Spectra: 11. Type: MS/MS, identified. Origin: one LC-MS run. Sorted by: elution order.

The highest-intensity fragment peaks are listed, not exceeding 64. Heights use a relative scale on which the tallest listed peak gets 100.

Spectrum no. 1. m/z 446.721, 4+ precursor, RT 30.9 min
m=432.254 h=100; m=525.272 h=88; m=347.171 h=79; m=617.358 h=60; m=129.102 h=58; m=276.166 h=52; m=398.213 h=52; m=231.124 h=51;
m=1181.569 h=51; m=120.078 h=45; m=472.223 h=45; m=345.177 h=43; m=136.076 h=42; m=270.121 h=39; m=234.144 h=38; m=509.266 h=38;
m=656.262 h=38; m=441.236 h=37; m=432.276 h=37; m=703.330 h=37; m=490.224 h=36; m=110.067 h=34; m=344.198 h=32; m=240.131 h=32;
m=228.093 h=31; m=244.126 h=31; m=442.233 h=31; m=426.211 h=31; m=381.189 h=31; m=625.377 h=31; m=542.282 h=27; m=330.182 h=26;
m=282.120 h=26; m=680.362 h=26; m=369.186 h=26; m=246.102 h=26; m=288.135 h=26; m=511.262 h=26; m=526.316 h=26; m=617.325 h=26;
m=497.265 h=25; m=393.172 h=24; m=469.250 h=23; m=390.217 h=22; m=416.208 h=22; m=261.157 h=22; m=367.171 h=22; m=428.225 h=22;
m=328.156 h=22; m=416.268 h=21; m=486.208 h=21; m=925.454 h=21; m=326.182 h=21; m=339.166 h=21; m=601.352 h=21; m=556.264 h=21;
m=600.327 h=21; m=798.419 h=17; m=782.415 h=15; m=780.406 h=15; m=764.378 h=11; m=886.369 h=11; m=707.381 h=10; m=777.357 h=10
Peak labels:
261.16,y2 +NK
398.21,y3 +H
526.32,y4 +K
625.38,y5 +V
511.26,y9(2+)
1181.57,y10 +C[Carbamidomethyl]
393.17,b4
490.22,b5 +P
129.10,y1-H2O
244.13,y2-NH3
381.19,y3-NH3
472.22,b5-H2O
Peptide matches:
#1 SGTFPLC[Carbamidomethyl]DGSHVKHNK	very strong
Modifications: carbamidomethylation on C7
Organism: Arabidopsis thaliana
Measured neutral mass: 1782.855 Da
Stretches of unproven order: S1-F4, D8-H11, N15-K16

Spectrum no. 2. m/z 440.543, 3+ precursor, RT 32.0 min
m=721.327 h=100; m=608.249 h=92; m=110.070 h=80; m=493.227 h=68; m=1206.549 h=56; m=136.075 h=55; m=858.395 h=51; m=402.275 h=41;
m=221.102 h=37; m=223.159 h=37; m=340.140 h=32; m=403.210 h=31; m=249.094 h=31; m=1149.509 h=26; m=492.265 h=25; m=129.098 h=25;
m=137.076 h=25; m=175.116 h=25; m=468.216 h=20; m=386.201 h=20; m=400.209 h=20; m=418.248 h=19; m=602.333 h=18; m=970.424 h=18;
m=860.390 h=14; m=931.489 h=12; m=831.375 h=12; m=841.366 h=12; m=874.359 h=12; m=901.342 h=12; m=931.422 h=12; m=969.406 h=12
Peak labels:
175.12,y1 +R
493.23,y4 +C[Carbamidomethyl]AS
608.25,y5 +D
721.33,y6 +I
858.40,y7 +H
1149.51,y9 +YQ
1206.55,y10 +G
841.37,y7-NH3
969.41,b8-H2O
970.42,b8-NH3
110.07,Imm-H
136.08,Imm-Y
Peptide matches:
#1 IGYQHIDC[Carbamidomethyl]ASR	very strong
Modifications: carbamidomethylation on C8
Measured neutral mass: 1318.607 Da
Stretches of unproven order: Y3-Q4, C8-S10

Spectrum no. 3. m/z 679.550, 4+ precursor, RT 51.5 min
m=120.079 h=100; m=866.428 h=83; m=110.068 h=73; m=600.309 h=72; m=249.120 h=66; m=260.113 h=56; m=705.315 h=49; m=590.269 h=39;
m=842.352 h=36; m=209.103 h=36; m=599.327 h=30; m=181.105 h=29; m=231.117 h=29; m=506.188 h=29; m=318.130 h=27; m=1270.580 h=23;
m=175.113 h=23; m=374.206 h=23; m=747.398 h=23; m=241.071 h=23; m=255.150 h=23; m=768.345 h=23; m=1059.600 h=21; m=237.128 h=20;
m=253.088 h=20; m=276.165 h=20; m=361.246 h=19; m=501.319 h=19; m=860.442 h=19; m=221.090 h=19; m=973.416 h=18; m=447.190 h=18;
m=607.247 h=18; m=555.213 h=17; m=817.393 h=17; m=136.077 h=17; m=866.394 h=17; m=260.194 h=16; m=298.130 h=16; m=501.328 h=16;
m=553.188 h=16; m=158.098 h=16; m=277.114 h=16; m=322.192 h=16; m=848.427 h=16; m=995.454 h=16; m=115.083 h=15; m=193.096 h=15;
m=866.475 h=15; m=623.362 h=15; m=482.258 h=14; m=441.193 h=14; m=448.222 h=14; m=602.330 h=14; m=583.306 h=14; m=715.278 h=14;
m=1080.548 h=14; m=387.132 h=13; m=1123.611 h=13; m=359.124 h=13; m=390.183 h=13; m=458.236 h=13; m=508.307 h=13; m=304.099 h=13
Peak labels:
590.27,y5
842.35,y7 +HD
973.42,y8 +M
1270.58,y11 +PSL
209.10,b2 +HA
277.11,b5(2+) +C[Carbamidomethyl]PS
255.15,y2-NH3
181.11,a2
120.08,Imm-F
Peptide matches:
#1 HAC[Carbamidomethyl]PSSFTFAHDSPSLMHDC[Carbamidomethyl]ASPR	strong
Modifications: carbamidomethylation on C3 and carbamidomethylation on C20
Measured neutral mass: 2714.171 Da
Stretches of unproven order: H1-A2, C3-S5, S6-S13, P14-L16, H18-D19, C20-R24

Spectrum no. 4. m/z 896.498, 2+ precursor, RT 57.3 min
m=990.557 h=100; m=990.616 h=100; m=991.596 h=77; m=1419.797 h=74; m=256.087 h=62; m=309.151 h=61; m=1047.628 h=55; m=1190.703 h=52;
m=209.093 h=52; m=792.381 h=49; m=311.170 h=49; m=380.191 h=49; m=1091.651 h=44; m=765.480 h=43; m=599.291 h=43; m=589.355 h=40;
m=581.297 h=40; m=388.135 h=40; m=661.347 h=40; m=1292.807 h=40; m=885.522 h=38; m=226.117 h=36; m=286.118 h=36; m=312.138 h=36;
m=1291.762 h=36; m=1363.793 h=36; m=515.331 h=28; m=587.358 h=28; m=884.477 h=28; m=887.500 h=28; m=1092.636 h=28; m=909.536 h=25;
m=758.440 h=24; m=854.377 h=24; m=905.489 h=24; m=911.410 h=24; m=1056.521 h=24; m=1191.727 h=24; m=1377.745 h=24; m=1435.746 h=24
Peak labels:
515.33,y4
765.48,y6 +HL
1091.65,y9 +TPQ
1190.70,y10 +V
1291.76,y11 +T
1419.80,y13 +GA
887.50,precursor-H2O(2+)
Peptide matches:
#1 EGSVGATVTPQHLLLNR	strong
Modifications: none
Organism: Arabidopsis thaliana
Measured neutral mass: 1790.981 Da
Stretches of unproven order: E1-V4, G5-A6, T9-Q11, H12-L13, L14-R17

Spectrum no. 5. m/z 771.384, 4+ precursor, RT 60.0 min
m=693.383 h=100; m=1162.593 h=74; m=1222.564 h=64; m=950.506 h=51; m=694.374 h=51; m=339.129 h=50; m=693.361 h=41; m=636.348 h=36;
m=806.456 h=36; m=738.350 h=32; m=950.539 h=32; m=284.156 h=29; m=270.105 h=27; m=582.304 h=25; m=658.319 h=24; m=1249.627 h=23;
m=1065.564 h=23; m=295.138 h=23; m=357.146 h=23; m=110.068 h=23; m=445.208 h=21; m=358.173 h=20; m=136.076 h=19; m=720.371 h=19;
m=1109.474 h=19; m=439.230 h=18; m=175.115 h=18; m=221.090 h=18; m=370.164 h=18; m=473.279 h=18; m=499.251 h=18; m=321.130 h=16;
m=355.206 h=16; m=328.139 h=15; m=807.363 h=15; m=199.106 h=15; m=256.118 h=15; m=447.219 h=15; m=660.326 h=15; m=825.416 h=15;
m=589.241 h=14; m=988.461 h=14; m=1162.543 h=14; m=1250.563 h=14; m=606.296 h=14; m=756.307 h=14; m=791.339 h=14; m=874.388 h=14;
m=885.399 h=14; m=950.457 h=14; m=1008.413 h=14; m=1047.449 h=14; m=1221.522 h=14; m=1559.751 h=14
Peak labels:
473.28,y4
636.35,y5 +Y
693.36,y6 +G
806.46,y7 +I
950.51,y9 +GS
1162.59,y11 +PD
1249.63,y12 +S
738.35,b7
988.46,b9 +SY
1222.56,b11 +YA
807.36,b8-H2O
499.25,internal PTTGAA
136.08,Imm-Y
Peptide matches:
#1 LTNANSHSYYAPTTGAAISPDGSIGYGQIR	strong
Modifications: none
Measured neutral mass: 3081.507 Da
Stretches of unproven order: L1-H7, S8-Y9, Y10-A11, P12-I18, P20-D21, G22-S23, G27-R30

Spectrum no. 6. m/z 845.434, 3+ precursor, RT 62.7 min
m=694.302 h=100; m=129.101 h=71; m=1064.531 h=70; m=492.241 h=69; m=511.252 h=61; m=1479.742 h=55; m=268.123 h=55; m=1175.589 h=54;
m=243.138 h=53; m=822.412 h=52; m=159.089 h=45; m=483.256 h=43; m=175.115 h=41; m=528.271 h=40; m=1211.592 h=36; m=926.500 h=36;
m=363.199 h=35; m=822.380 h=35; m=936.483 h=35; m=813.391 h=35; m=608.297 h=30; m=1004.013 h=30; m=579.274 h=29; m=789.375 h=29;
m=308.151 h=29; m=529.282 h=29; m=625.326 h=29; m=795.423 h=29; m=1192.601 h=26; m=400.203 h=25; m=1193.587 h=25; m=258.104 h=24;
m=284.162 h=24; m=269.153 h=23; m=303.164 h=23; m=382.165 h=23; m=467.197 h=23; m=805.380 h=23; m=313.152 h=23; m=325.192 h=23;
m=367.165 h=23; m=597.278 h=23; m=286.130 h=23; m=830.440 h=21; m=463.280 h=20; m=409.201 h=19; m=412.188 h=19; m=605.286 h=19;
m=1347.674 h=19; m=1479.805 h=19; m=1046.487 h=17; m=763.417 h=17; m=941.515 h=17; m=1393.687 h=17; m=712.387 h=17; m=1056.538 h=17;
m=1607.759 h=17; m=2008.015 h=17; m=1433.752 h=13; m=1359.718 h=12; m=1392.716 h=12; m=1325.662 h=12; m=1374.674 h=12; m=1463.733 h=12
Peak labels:
363.20,y3 +TSR
492.24,y4 +E
694.30,y6 +SD
822.38,y7 +K
1064.53,y9 +EL
1192.60,y10 +Q
1392.72,y12 +SL
1479.74,y13 +S
1004.01,y18(2+)
528.27,b5
625.33,b6 +P
926.50,b9 +STL
805.38,y7-NH3
1374.67,y12-H2O
325.19,b3-H2O
511.25,b5-NH3
608.30,b6-NH3
1211.59,b12-H2O
1325.66,b13-NH3
Peptide matches:
#1 KVDANPSTLESSLQELKSDETSR	very strong
Modifications: none
Organism: Arabidopsis thaliana
Measured neutral mass: 2533.280 Da
Stretches of unproven order: K1-N5, S7-L9, S12-L13, E15-L16, S18-D19, T21-R23

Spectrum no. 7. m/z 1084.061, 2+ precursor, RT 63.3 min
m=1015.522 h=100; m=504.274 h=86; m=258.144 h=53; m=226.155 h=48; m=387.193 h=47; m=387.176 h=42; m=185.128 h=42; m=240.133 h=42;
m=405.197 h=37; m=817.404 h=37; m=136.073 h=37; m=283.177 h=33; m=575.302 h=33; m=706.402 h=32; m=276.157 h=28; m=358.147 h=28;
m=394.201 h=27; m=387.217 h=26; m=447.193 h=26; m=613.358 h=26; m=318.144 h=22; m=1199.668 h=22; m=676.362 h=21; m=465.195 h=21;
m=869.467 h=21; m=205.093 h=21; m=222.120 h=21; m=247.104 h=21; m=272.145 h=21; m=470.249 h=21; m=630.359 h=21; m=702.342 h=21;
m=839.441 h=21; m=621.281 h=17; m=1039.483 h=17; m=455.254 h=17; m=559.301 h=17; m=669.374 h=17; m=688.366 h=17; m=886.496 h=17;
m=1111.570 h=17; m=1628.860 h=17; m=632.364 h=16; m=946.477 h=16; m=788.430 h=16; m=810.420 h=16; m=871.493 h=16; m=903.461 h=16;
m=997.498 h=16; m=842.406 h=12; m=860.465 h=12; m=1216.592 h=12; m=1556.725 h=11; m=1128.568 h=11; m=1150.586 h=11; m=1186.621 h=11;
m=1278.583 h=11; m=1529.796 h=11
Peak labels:
276.16,y2 +EK
405.20,y3 +E
504.27,y4 +V
575.30,y5 +A
676.36,y6 +T
1039.48,y9 +AEY
185.13,b2 +AL
1015.52,b10
946.48,b18(2+)
258.14,y2-H2O
387.19,y3-H2O
706.40,b7-H2O
997.50,b10-H2O
1111.57,b11-NH3
283.18,internal GPK
465.20,internal AEYT
Peptide matches:
#1 ALEGPKQFGSLAEYTAVEEK	strong
Modifications: none
Measured neutral mass: 2166.107 Da
Stretches of unproven order: A1-L2, E3-S10, A12-Y14, E19-K20

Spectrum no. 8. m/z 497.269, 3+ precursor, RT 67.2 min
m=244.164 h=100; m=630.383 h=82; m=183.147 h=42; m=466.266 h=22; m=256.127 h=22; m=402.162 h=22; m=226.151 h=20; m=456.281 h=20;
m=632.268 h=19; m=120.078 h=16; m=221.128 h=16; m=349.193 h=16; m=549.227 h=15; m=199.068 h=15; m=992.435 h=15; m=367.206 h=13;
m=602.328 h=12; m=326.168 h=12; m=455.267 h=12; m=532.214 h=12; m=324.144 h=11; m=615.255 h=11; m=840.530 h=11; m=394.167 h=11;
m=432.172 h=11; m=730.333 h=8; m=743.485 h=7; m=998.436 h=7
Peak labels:
244.16,y2 +PK
630.38,y6
840.53,y8 +PI
402.16,b4
549.23,b5 +F
532.21,b5-NH3
632.27,b6-H2O
Peptide matches:
#1 GQDTFTPISSVLPK	strong
Modifications: none
Measured neutral mass: 1488.785 Da
Stretches of unproven order: G1-T4, P7-I8, S9-L12, P13-K14

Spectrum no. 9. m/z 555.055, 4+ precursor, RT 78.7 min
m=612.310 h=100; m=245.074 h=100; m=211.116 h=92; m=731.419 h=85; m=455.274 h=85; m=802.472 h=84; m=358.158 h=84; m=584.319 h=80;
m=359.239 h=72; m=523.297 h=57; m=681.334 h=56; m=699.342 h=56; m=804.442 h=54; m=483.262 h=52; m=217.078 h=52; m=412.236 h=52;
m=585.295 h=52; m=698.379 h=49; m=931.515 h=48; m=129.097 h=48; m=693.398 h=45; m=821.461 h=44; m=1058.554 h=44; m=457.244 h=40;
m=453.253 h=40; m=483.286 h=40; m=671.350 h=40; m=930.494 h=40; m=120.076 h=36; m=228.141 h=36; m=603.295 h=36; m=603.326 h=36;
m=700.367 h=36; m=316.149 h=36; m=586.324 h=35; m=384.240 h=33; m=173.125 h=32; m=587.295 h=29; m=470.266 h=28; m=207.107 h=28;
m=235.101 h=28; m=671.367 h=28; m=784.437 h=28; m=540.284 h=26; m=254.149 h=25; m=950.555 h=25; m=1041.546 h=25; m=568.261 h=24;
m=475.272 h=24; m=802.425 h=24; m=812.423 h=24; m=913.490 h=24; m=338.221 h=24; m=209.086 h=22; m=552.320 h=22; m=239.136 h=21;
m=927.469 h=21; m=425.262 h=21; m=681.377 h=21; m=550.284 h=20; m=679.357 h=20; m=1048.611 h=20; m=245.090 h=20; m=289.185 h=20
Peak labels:
289.19,y3 +AAK
523.30,y5 +SF
693.40,y7 +GI
821.46,y8 +Q
475.27,y9(2+) +K
1048.61,y10 +V
228.14,b2 +AR
412.24,b4 +PS
483.26,b5 +A
612.31,b6 +E
699.34,b7 +S
812.42,b8 +L
927.47,b9 +D
585.30,b11(2+) +EL
211.12,b2-NH3
681.33,b7-H2O
455.27,a5
584.32,a6
671.35,a7
316.15,internal SLD
358.16,internal LDE
Peptide matches:
#1 ARPSAESLDELVKQGISFAAK	very strong
Modifications: none
Measured neutral mass: 2216.191 Da
Stretches of unproven order: A1-R2, P3-S4, E10-L11, G15-I16, S17-F18, A19-K21

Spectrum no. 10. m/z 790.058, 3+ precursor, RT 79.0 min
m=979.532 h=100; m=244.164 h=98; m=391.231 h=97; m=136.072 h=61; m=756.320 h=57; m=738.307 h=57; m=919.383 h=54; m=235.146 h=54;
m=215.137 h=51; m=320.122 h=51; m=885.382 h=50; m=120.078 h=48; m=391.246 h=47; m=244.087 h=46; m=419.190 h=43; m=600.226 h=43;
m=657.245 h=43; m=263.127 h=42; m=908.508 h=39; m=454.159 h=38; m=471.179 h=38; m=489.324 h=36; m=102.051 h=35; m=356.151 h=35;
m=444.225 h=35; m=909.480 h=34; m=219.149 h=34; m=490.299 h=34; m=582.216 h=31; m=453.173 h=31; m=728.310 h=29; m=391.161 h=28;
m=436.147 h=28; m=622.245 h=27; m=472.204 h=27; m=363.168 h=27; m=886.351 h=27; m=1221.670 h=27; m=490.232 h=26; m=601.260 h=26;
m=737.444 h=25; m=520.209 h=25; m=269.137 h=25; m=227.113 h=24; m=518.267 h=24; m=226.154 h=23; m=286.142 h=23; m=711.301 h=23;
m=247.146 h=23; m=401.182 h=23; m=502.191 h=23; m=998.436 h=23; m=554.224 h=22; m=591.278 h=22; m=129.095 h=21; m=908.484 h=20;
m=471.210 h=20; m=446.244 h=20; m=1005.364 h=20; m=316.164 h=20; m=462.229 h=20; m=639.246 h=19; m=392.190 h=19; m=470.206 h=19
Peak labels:
244.16,y2 +PK
391.23,y3 +F
490.30,y4 +V
908.48,y8
979.53,y9 +A
1221.67,y11 +IE
919.38,b9
226.15,y2-H2O
601.26,b6-NH3
235.15,a2
320.12,internal GDF
391.16,internal AGDF
419.19,internal GDFV
471.18,internal PNGSD
600.23,internal PNGSDE
120.08,Imm-F
Peptide matches:
#1 VYPNGSDEGVEIEAGDFVVFPK	strong
Modifications: none
Measured neutral mass: 2367.152 Da
Stretches of unproven order: V1-G9, V10-E11, I12-E13, G15-V18, P21-K22

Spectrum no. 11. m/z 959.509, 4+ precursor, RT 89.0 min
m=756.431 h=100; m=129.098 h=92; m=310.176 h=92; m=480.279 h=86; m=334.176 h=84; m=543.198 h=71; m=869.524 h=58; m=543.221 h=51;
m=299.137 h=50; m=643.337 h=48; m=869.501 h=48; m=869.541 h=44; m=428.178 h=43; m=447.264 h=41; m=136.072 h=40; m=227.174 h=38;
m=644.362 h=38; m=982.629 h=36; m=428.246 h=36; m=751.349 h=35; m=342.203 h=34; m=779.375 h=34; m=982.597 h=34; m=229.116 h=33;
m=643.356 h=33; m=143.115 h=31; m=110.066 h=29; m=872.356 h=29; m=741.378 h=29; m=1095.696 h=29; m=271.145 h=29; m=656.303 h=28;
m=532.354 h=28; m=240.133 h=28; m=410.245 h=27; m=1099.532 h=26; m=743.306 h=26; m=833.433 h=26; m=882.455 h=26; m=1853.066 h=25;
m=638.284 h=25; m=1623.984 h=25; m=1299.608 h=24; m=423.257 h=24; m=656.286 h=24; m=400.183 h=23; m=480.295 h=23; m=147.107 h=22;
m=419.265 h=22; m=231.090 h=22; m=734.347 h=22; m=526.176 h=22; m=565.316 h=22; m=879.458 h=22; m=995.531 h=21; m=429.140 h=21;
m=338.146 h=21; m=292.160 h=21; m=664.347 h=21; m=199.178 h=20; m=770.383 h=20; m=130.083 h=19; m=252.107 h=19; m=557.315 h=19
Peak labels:
310.18,y2 +YK
423.26,y3 +L
480.28,y4 +G
643.34,y5 +Y
756.43,y6 +L
869.52,y7 +I
982.60,y8 +L
1095.70,y9 +L
428.25,b4
1299.61,b11
1099.53,b19(2+)
410.25,b4-H2O
143.12,a2
299.14,internal PSN
334.18,internal LYG
338.15,internal EHA
342.20,internal DLL
428.18,internal PSNE
447.26,internal ILYG
543.22,internal FEEH
656.29,internal PSNEDL
Peptide matches:
#1 GLKEEFEEHAEKVNTLTELPSNEDLLILYGLYK	strong
Modifications: none
Organism: Arabidopsis thaliana
Measured neutral mass: 3834.007 Da
Stretches of unproven order: G1-E4, E5-E11, K12-L19, P20-D24, Y32-K33

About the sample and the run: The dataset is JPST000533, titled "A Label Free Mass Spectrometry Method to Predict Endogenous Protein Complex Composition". Taxon: Arabidopsis thaliana. Peptides were produced with trypsin as the protease.